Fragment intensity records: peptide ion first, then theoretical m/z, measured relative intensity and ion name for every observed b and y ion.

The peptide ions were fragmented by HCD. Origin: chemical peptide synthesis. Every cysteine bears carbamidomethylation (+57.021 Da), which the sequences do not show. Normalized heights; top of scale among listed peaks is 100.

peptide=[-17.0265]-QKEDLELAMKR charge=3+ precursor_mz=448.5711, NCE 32
m_z 175.119; y 24; ion y1
m_z 217.631; y 7; ion y3++
m_z 240.134; y 21; ion b2
m_z 242.606; y 1; ion b4++
m_z 253.149; y 19; ion y4++
m_z 303.214; y 17; ion y2
m_z 309.691; y 22; ion y5++
m_z 363.669; y 1; ion b6++
m_z 369.177; y 12; ion b3
m_z 374.213; y 5; ion y6++
m_z 430.755; y 8; ion y7++
m_z 434.254; y 56; ion y3
m_z 484.204; y 32; ion b4
m_z 488.268; y 14; ion y8++
m_z 505.292; y 100; ion y4
m_z 552.790; y 10; ion y9++
m_z 597.288; y 22; ion b5
m_z 618.376; y 47; ion y5
m_z 726.330; y 18; ion b6
m_z 747.418; y 14; ion y6
m_z 839.415; y 3; ion b7
m_z 860.502; y 2; ion y7

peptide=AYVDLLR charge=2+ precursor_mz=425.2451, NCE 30
m_z 175.119; y 15; ion y1
m_z 235.108; y 29; ion b2
m_z 288.203; y 4; ion y2
m_z 401.287; y 34; ion y3
m_z 516.314; y 59; ion y4
m_z 615.382; y 100; ion y5
m_z 778.446; y 7; ion y6

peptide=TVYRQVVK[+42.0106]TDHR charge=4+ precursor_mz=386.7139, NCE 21
m_z 156.593; y 2; ion y2++
m_z 175.119; y 1; ion y1
m_z 201.123; y 7; ion b2
m_z 264.630; y 2; ion y4++
m_z 312.178; y 6; ion y2
m_z 349.683; y 5; ion y5++
m_z 394.223; y 2; ion y9+++
m_z 399.217; y 3; ion y6++
m_z 427.205; y 3; ion y3
m_z 448.577; y 100; ion y10+++
m_z 481.600; y 18; ion y11+++
m_z 528.253; y 10; ion y4
m_z 672.363; y 1; ion y10++
m_z 698.358; y 7; ion y5
m_z 797.426; y 1; ion y6

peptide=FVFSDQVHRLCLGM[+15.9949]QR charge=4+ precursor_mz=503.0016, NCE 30
m_z 175.119; y 4; ion y1
m_z 247.144; y 32; ion b2
m_z 507.234; y 9; ion y4
m_z 510.254; y 14; ion y12+++
m_z 525.271; y 22; ion y8++
m_z 539.265; y 34; ion y13+++
m_z 588.287; y 100; ion y14+++
m_z 593.800; y 58; ion y9++
m_z 615.325; y 3; ion b10++
m_z 620.318; y 8; ion y5
m_z 621.310; y 14; ion y15+++
m_z 643.334; y 29; ion y10++
m_z 707.364; y 22; ion y11++
m_z 764.877; y 44; ion y12++
m_z 780.349; y 4; ion y6
m_z 808.393; y 66; ion y13++
m_z 881.927; y 6; ion y14++
m_z 893.433; y 3; ion y7

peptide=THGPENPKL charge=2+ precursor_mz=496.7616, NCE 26
m_z 239.114; y 82; ion b2
m_z 260.197; y 7; ion y2
m_z 296.135; y 14; ion b3
m_z 357.250; y 14; ion y3
m_z 431.214; y 9; ion b8++
m_z 446.238; y 33; ion y8++
m_z 471.293; y 5; ion y4
m_z 522.231; y 5; ion b5
m_z 636.274; y 47; ion b6
m_z 697.388; y 18; ion y6
m_z 733.326; y 5; ion b7
m_z 754.409; y 100; ion y7

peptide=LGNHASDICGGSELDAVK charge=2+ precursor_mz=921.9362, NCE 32
m_z 147.113; y 46; ion y1
m_z 171.113; y 4; ion b2
m_z 246.181; y 29; ion y2
m_z 317.218; y 40; ion y3
m_z 422.215; y 40; ion b4
m_z 432.245; y 32; ion y4
m_z 493.252; y 72; ion b5
m_z 513.227; y 4; ion b10++
m_z 541.738; y 8; ion b11++
m_z 545.329; y 22; ion y5
m_z 580.284; y 19; ion b6
m_z 585.254; y 8; ion b12++
m_z 649.775; y 21; ion b13++
m_z 674.372; y 8; ion y6
m_z 695.311; y 60; ion b7
m_z 706.317; y 7; ion b14++
m_z 761.404; y 6; ion y7
m_z 763.831; y 27; ion b15++
m_z 779.862; y 53; ion y15++
m_z 799.349; y 13; ion b16++
m_z 808.395; y 44; ion b8
m_z 818.425; y 7; ion y8
m_z 836.883; y 10; ion y16++
m_z 865.394; y 12; ion y17++
m_z 875.447; y 31; ion y9
m_z 968.425; y 37; ion b9
m_z 1025.447; y 15; ion b10
m_z 1035.478; y 45; ion y10
m_z 1082.468; y 15; ion b11
m_z 1148.562; y 32; ion y11
m_z 1169.500; y 11; ion b12
m_z 1263.589; y 28; ion y12
m_z 1298.543; y 27; ion b13
m_z 1350.621; y 100; ion y13
m_z 1411.627; y 8; ion b14
m_z 1421.658; y 64; ion y14
m_z 1526.654; y 24; ion b15
m_z 1597.691; y 19; ion b16
m_z 1696.760; y 9; ion b17

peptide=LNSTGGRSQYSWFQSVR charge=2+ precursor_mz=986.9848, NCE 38
m_z 175.119; y 100; ion y1
m_z 228.134; y 42; ion b2
m_z 274.187; y 19; ion y2
m_z 315.166; y 14; ion b3
m_z 361.219; y 25; ion y3
m_z 489.278; y 23; ion y4
m_z 636.346; y 37; ion y5
m_z 686.358; y 25; ion b7
m_z 773.390; y 8; ion b8
m_z 779.381; y 13; ion y13++
m_z 822.426; y 29; ion y6
m_z 829.905; y 5; ion y14++
m_z 901.449; y 12; ion b9
m_z 909.458; y 53; ion y7
m_z 930.443; y 5; ion y16++
m_z 1064.512; y 16; ion b10
m_z 1072.521; y 45; ion y8
m_z 1151.544; y 26; ion b11
m_z 1200.580; y 18; ion y9
m_z 1287.612; y 49; ion y10
m_z 1337.623; y 17; ion b12
m_z 1484.692; y 13; ion b13

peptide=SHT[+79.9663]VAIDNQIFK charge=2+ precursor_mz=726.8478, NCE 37
m_z 147.113; y 11; ion y1
m_z 225.098; y 100; ion b2
m_z 294.181; y 25; ion y2
m_z 406.112; y 8; ion b3
m_z 407.265; y 7; ion y3
m_z 459.689; y 3; ion b8++
m_z 505.181; y 4; ion b4
m_z 523.719; y 2; ion b9++
m_z 535.324; y 3; ion y4
m_z 576.218; y 11; ion b5
m_z 649.367; y 11; ion y5
m_z 683.332; y 1; ion y11++
m_z 689.302; y 6; ion b6
m_z 764.394; y 9; ion y6
m_z 804.329; y 4; ion b7
m_z 877.478; y 7; ion y7
m_z 918.372; y 2; ion b8
m_z 948.515; y 22; ion y8
m_z 1046.430; y 3; ion b9
m_z 1047.583; y 13; ion y9

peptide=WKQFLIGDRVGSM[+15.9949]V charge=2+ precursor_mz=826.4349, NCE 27
m_z 265.122; y 5; ion y2
m_z 315.182; y 55; ion b2
m_z 409.175; y 5; ion y4
m_z 443.240; y 55; ion b3
m_z 508.244; y 5; ion y5
m_z 590.309; y 15; ion b4
m_z 664.345; y 15; ion y6
m_z 703.393; y 30; ion b5
m_z 733.395; y 40; ion y13++
m_z 767.895; y 20; ion b13++
m_z 779.372; y 10; ion y7
m_z 816.477; y 35; ion b6
m_z 836.393; y 100; ion y8
m_z 949.477; y 70; ion y9
m_z 988.525; y 5; ion b8
m_z 1062.561; y 45; ion y10
m_z 1209.630; y 65; ion y11
m_z 1243.695; y 5; ion b10
m_z 1337.688; y 75; ion y12

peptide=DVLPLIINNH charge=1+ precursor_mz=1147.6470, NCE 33
m_z 156.077; y 66; ion y1
m_z 215.103; y 29; ion b2
m_z 270.120; y 45; ion y2
m_z 328.187; y 47; ion b3
m_z 384.163; y 100; ion y3
m_z 425.239; y 69; ion b4
m_z 497.247; y 96; ion y4
m_z 538.324; y 71; ion b5
m_z 610.331; y 39; ion y5
m_z 651.408; y 52; ion b6
m_z 723.415; y 3; ion y6
m_z 764.492; y 15; ion b7
m_z 820.468; y 71; ion y7
m_z 878.535; y 2; ion b8
m_z 933.552; y 9; ion y8
m_z 992.578; y 3; ion b9
m_z 1032.620; y 4; ion y9

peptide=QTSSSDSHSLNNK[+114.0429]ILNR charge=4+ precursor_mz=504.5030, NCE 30
m_z 175.119; y 11; ion y1
m_z 230.114; y 6; ion b2
m_z 258.169; y 2; ion y4++
m_z 289.162; y 19; ion y2
m_z 379.238; y 7; ion y5++
m_z 402.246; y 100; ion y3
m_z 436.259; y 5; ion y6++
m_z 470.592; y 1; ion y11+++
m_z 493.281; y 2; ion y7++
m_z 508.934; y 1; ion y12+++
m_z 515.330; y 80; ion y4
m_z 537.945; y 5; ion y13+++
m_z 566.955; y 6; ion y14+++
m_z 593.339; y 2; ion y9++
m_z 595.966; y 6; ion y15+++
m_z 629.768; y 15; ion b12++
m_z 661.868; y 3; ion y10++
m_z 705.384; y 3; ion y11++
m_z 757.468; y 5; ion y5
m_z 762.898; y 3; ion y12++
m_z 806.414; y 7; ion y13++
m_z 849.930; y 6; ion y14++
m_z 871.511; y 2; ion y6
m_z 893.446; y 2; ion y15++
m_z 985.554; y 2; ion y7
m_z 1030.444; y 1; ion b10
m_z 1258.529; y 2; ion b12

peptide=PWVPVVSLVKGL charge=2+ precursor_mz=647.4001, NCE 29
m_z 284.139; y 100; ion b2
m_z 317.218; y 12; ion y3
m_z 383.208; y 50; ion b3
m_z 416.287; y 3; ion y4
m_z 456.300; y 4; ion y9++
m_z 505.834; y 2; ion y10++
m_z 529.371; y 1; ion y5
m_z 579.329; y 1; ion b5
m_z 581.853; y 1; ion b11++
m_z 616.403; y 4; ion y6
m_z 678.397; y 2; ion b6
m_z 715.471; y 2; ion y7
m_z 878.513; y 2; ion b8
m_z 911.592; y 47; ion y9
m_z 977.582; y 2; ion b9
m_z 1010.661; y 10; ion y10
m_z 1196.740; y 2; ion y11

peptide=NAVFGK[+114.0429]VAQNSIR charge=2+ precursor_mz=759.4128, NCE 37
m_z 175.119; y 17; ion y1
m_z 186.087; y 69; ion b2
m_z 285.156; y 62; ion b3
m_z 288.203; y 6; ion y2
m_z 375.235; y 10; ion y3
m_z 432.224; y 1; ion b4
m_z 489.278; y 17; ion y4
m_z 515.294; y 3; ion y8++
m_z 543.804; y 2; ion y9++
m_z 617.337; y 29; ion y5
m_z 688.374; y 78; ion y6
m_z 731.383; y 1; ion b6
m_z 787.442; y 73; ion y7
m_z 1029.580; y 21; ion y8
m_z 1086.601; y 87; ion y9
m_z 1233.670; y 100; ion y10
m_z 1332.738; y 12; ion y11